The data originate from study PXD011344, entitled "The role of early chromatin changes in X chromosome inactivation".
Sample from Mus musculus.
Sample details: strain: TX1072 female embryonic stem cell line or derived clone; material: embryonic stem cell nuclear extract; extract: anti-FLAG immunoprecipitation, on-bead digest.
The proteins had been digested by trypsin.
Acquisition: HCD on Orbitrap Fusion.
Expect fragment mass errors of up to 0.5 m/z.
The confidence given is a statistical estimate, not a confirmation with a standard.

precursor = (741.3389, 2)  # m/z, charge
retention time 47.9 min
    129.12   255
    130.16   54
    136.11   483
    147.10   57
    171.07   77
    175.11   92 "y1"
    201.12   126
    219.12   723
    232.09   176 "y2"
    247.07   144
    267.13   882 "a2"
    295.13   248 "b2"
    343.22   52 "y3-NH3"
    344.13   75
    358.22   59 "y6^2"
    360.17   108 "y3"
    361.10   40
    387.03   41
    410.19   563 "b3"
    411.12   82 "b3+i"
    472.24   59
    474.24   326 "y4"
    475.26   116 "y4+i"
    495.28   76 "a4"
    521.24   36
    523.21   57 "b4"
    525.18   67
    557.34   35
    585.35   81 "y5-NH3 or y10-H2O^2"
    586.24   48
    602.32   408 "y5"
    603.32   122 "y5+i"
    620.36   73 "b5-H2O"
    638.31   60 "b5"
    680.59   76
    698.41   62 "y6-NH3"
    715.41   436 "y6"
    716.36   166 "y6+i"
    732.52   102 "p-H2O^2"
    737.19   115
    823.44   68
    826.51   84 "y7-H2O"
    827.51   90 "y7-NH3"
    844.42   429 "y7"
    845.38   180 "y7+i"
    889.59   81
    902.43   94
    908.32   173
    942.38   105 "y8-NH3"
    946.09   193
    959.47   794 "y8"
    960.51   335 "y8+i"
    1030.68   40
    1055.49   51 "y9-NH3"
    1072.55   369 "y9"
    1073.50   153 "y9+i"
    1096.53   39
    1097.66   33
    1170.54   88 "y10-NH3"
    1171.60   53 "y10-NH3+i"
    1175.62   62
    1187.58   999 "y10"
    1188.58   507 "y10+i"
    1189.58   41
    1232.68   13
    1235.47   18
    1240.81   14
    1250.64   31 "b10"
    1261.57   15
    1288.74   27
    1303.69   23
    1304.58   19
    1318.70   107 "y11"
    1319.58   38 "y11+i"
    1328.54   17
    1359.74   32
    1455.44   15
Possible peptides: {"YMDLDELQNQGR": "near certain"}
Chemical formula: C61H96N18O23S | Calculated mass: 1480.6616 Da | Share of listed intensity explained: 71% | Bond coverage: 11 of 11 | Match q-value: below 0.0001 | Protein match: Ubiquitin carboxyl-terminal hydrolase 54 (Usp54, Q8BL06) | Order not fixed by the main ion series: none